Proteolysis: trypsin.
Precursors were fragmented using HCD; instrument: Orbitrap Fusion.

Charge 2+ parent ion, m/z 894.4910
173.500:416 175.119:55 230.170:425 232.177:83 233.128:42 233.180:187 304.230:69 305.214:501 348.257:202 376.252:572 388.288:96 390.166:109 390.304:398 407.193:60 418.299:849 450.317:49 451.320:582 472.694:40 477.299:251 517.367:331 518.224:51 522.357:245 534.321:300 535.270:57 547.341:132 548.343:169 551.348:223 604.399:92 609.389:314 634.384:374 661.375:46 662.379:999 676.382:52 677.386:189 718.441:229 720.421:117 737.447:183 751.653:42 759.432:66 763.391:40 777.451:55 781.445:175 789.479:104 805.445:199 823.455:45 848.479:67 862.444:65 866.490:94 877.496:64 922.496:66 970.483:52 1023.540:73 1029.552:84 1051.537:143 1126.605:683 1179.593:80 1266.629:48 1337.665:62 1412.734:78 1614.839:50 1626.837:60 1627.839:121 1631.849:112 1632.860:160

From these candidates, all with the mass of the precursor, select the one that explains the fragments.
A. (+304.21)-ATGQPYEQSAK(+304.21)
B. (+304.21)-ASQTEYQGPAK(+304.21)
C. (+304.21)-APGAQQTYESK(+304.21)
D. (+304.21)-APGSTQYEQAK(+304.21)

Option A.

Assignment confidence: 0.99
Explained peaks: 451.320: y(1) | 522.357: y(2) | 609.389: y(3) | 737.447: y(4) | 866.490: y(5) | 1029.552: y(6) | 1126.605: y(7) | 1412.734: y(10) | 376.252: b(1) | 477.299: b(2) | 534.321: b(3) | 662.379: b(4) | 759.432: b(5) | 922.496: b(6) | 1051.537: b(7) | 1179.593: b(8) | 1266.629: b(9) | 1337.665: b(10) | 720.421: y(4)-NH3 | 848.479: y(5)-H2O | 348.257: a(1) | 634.384: a(4) | 1023.540: a(7) | 390.166: internal-PYE | 518.224: internal-QPYE | 305.214: intact tag